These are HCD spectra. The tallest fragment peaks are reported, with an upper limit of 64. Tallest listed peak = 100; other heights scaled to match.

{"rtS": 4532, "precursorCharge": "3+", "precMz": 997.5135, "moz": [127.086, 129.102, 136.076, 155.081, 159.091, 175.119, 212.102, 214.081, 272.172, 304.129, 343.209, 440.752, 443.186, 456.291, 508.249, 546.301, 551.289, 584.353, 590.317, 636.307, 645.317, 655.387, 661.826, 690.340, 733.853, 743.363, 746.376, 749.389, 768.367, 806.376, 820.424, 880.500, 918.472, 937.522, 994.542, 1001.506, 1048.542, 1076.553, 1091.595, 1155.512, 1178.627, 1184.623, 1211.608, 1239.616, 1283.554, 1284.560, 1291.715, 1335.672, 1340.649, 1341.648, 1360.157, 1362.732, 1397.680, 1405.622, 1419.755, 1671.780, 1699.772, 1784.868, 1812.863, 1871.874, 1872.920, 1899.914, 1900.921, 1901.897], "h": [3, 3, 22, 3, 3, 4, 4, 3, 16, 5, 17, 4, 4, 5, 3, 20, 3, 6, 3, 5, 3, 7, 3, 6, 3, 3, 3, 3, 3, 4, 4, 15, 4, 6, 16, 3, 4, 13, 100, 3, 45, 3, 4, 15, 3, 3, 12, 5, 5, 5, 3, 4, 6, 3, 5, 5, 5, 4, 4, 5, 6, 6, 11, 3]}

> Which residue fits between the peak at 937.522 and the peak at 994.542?
They sit 57.020 apart, and that matches glycine (G) (residue mass 57.021).

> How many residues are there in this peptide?
Residue count: 30.

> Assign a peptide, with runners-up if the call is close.
#1 ASYPPRGFSLYTGSSGALSPGGPQAQIAPR - confident, 99%

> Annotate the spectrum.
127.086 → int. PG-CO
136.076 → Y immonium
155.081 → int. PG
175.119 → y1
212.102 → int. PGG
272.172 → y2
304.129 → b3-H2O
343.209 → y3
440.752 → y8(2+)
456.291 → y4
508.249 → int. PGGPQA
546.301 → y11(2+)
584.353 → y5
655.387 → y6
661.826 → b12-H2O(2+)
690.340 → b13-H2O(2+)
733.853 → b14-H2O(2+)
806.376 → b16-NH3(2+)
880.500 → y8
937.522 → y9
994.542 → y10
1076.553 → b10
1091.595 → y11
1178.627 → y12
1239.616 → b11
1291.715 → y13
1340.649 → b12
1341.648 → b12 iso1
1362.732 → y14
1397.680 → b13
1419.755 → y15
1899.914 → b19
1900.921 → b19 iso1

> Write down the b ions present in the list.
b10, b11, b12, b13 and b19.

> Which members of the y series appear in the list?
y1, y2, y3, y4, y5, y6, y8, y9, y10, y11, y12, y13, y14 and y15.

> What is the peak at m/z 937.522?
m/z 937.522 is due to y9, that is, the last 9 residues (GPQAQIAPR), charge 1+.